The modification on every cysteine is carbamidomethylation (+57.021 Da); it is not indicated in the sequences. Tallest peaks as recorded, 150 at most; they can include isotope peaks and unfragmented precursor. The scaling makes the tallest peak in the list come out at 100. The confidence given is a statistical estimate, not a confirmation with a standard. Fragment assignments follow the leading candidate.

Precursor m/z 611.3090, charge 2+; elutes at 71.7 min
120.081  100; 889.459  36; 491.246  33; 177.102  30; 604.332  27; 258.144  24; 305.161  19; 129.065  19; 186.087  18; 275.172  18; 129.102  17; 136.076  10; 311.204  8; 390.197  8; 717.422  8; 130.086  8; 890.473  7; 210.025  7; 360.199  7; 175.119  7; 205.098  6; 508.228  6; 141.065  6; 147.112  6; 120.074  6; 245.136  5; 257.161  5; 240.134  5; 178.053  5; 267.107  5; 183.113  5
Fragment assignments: y1 (147.112); y2 (275.172); y3 (390.197); y4 (491.246); y5 (604.332); y6 (717.422); y8 (889.459); b2 (129.065); b3 (186.087); y1-H2O (129.102); y1-NH3 (130.086); y2-H2O (257.161); y2-NH3 (258.144); int GF-CO (177.102); int GF (205.098); immonium F (120.081)
Putative peptide: AGGFGDILTDQK, 0.99
Modified residues: none
Theoretical neutral mass: 1220.6037 Da
Matched intensity: 77%
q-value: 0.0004
Organism: Arabidopsis thaliana
Precursor neutral mass: 1220.603 Da

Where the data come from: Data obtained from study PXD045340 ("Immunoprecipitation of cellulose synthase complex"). The sample was obtained from Arabidopsis thaliana. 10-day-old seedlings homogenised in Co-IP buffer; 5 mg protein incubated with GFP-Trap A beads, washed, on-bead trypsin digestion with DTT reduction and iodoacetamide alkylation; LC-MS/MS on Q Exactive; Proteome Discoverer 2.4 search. The sample: material: seedlings; genotype: expressing LTi6b-GFP; treatment: control bait LTi6b-GFP; time: 10 days old; extract: GFP-Trap immunoprecipitation, on-bead trypsin digest. Digestion was done with trypsin. Spectra from Q Exactive, fragmentation method HCD.